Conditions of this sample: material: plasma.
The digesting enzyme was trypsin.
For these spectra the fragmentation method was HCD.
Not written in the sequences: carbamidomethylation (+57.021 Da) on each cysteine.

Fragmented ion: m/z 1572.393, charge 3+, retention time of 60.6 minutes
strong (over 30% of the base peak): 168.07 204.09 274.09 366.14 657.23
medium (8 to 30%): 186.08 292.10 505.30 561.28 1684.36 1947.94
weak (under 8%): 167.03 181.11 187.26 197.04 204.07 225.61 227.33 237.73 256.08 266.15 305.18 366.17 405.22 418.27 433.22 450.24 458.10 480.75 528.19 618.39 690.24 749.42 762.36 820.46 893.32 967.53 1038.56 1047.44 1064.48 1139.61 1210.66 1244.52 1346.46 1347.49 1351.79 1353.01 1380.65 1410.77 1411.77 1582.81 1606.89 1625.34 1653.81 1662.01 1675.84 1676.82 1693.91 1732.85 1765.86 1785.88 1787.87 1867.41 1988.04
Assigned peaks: y3 +GTK = 305.18 | y4 +L = 418.27 | y5 +S = 505.30 | y6 +L = 618.39 | y7 +M = 749.42 | y8 +A = 820.46 | y9 +F = 967.53 | y10 +A = 1038.56 | y11 +T = 1139.61 | y12 +A = 1210.66 | y14 +SI = 1410.77 | y16 +PV = 1606.89 | y17 +S = 1693.91 | y19 +FF = 1988.04 | b4 = 450.24 | b4-NH3 = 433.22 | b5-NH3 = 561.28 | b7-NH3 = 762.36 | b10-NH3 = 1064.48 | HexNAc-2H2O oxonium = 168.07 | HexNAc-H2O oxonium = 186.08 | HexNAc oxonium = 204.09 | HexHexNAc oxonium = 366.14 | Hex2HexNAc oxonium = 528.19 | Y1+Fuc^2 = 1765.86 | Y2+Fuc^2 = 1867.41 | y14 iso1 = 1411.77
Peptide call: QLAHQSNSTNIFFSPVSIATAFAMLSLGTK with an N-glycan of about 1534 Da, composition not settled
Posterior probability: 90%
Other possibilities: -
Measured neutral mass: 4714.157 Da